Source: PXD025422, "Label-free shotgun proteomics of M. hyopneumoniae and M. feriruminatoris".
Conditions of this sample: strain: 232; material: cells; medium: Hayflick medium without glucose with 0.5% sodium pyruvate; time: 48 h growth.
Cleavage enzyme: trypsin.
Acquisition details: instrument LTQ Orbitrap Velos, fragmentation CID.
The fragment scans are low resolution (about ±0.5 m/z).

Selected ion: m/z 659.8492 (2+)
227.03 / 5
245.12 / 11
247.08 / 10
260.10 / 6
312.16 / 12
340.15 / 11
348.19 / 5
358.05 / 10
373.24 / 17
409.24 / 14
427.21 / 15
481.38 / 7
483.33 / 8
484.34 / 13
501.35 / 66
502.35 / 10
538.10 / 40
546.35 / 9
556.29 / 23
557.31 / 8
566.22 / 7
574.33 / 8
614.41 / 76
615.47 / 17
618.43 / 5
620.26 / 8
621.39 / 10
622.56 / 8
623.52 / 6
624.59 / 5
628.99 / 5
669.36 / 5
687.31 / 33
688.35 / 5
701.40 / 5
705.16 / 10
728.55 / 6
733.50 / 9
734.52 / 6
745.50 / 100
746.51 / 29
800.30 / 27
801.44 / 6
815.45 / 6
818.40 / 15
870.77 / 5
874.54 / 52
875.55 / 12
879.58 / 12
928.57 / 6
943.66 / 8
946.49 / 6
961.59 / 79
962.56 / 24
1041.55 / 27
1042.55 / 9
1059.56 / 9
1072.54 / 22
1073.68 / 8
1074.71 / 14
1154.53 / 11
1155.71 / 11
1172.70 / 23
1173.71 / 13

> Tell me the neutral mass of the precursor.
The m/z less the proton mass (1.00728), all multiplied by 2, is 1317.684 Da.

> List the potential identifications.
EDISEMIQLLK (secure)

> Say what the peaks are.
260.10 (y2); 501.35 (y4); 614.41 (y5); 745.50 (y6); 874.54 (y7); 961.59 (y8); 481.38 (y8++); 1074.71 (y9); 538.10 (y9++); 245.12 (b2); 358.05 (b3); 574.33 (b5); 818.40 (b7); 946.49 (b8); 1059.56 (b9); 483.33 (y4-H2O); 484.34 (y4-NH3); 728.55 (y6-NH3); 943.66 (y8-H2O); 227.03 (b2-H2O); 340.15 (b3-H2O); 427.21 (b4-H2O); 556.29 (b5-H2O); 687.31 (b6-H2O); 800.30 (b7-H2O); 928.57 (b8-H2O); 1041.55 (b9-H2O); 1154.53 (b10-H2O); 373.24 (y3 or y6++); 1172.70 (b10 or y10-NH3); 502.35 (y4 isotope); 557.31 (b5-H2O isotope); 615.47 (y5 isotope); 688.35 (b6-H2O isotope); 746.51 (y6 isotope); 801.44 (b7-H2O isotope); 875.55 (y7 isotope); 962.56 (y8 isotope)